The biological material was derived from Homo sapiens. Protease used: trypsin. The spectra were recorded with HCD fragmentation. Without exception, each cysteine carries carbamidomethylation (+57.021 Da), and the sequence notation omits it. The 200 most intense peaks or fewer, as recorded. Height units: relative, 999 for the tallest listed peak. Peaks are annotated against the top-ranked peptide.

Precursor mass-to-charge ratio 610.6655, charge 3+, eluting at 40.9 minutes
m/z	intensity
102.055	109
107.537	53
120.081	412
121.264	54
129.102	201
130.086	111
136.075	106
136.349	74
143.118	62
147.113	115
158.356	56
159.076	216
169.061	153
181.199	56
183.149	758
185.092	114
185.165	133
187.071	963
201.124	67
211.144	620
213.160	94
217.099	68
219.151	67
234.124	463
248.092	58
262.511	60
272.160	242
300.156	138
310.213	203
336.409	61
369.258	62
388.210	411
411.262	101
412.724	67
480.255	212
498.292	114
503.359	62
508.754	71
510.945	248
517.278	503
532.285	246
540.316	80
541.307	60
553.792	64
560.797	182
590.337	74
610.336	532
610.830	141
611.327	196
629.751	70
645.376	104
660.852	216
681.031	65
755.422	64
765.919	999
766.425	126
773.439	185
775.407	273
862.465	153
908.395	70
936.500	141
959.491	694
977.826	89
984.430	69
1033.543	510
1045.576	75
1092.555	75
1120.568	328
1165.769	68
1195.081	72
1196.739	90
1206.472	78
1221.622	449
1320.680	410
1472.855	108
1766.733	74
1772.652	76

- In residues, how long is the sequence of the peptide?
  Peptide length = 16 residues.

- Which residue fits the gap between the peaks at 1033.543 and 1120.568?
  The spacing of 87.025 matches serine (S), whose residue mass is 87.032.

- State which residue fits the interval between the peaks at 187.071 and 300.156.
  The residue mass of leucine or isoleucine (L/I) is 113.084, which matches the gap of 113.085.

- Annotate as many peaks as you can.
  a_1	102.055
imm(F)	120.081
y_1-H2O	129.102
y_1-NH3	130.086
imm(Y)	136.075
y_1	147.113
a_2	159.076
b_2-H2O	169.061
int(IP-CO)	183.149
int(SP)	185.092
int(IV-CO)	185.165
b_2	187.071
int(VT)	201.124
int(IP)	211.144
int(IV)	213.160
a_3	272.160
b_3	300.156
int(PIV)	310.213
int(PIVT)	411.262
int(PIVTS)	498.292
y_8-NH3^2	508.754
y_8^2	517.278
y_4	532.285
y_9^2	560.797
y_5	645.376
y_11^2	660.852
y_6-H2O	755.422
y_13^2	765.919
y_13^2+i	766.425
y_6	773.439
y_7	936.500
y_8	1033.543
y_9	1120.568
y_10	1221.622
y_11	1320.680

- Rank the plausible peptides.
  (ac)-SGIPIVTSPYQIHFTK 0.99